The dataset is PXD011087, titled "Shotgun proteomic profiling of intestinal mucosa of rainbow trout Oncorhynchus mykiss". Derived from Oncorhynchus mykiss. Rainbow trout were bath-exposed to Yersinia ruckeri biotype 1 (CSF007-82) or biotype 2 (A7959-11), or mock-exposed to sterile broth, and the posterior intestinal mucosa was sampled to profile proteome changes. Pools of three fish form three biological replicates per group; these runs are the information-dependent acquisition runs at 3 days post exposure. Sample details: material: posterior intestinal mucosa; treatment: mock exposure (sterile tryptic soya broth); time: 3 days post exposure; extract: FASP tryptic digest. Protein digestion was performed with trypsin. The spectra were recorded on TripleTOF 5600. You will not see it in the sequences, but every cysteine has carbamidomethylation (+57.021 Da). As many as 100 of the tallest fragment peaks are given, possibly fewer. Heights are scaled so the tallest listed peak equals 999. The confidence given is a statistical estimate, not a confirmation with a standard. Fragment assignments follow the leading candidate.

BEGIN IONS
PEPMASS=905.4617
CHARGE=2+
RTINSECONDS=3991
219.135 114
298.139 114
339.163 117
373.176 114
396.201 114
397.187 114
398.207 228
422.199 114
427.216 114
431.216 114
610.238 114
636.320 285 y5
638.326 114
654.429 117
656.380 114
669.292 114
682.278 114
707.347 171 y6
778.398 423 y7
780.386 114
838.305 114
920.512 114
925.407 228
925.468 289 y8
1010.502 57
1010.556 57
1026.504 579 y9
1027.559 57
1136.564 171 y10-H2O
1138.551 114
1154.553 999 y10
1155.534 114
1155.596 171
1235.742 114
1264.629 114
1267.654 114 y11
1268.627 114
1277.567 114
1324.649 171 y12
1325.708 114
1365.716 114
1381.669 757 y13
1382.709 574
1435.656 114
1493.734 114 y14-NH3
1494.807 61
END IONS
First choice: SVIEGGLQTFAASTCIR
Estimated confidence: 99%
Other possibilities: none close
Molecular formula: C77H128N22O26S | Bond coverage: 9 of 16 | Neutral mass: 1808.909 Da